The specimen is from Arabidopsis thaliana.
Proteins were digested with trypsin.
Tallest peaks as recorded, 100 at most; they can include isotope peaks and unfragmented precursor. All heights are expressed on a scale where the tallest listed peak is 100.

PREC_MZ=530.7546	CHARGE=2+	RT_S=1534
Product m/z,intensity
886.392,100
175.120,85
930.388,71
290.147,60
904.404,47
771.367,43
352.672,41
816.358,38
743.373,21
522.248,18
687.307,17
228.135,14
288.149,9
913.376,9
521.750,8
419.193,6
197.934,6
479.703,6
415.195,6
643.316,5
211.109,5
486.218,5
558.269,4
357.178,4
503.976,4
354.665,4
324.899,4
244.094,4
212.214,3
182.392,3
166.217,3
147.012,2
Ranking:
1. INEEREDR (99%)
Mods: none
Molecular formula: C41H69N15O18
Matched intensity: 86%
Bond coverage: 6 of 7
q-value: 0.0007
Source protein: Small nuclear ribonucleoprotein-associated protein (At4g20440, A0A384KCA8)
Position in protein: 59-66
Precursor neutral mass: 1059.495 Da
Order not shown by the fragments: I1-N2
Fragment annotation: y1 at 175.120, b2-NH3 at 211.109, b2 at 228.135, internal-NE at 244.094, y4++ at 288.149, y2 at 290.147, y5++ at 352.672, b3 at 357.178, internal-EER at 415.195, y3 at 419.193, b4 at 486.218, precursor-H2O++ at 521.750, precursor-NH3++ at 522.248, y4-NH3 at 558.269, y5-NH3 at 687.307, a6 at 743.373, b6 at 771.367, y6-NH3 at 816.358, b7 at 886.392, y7-NH3 at 930.388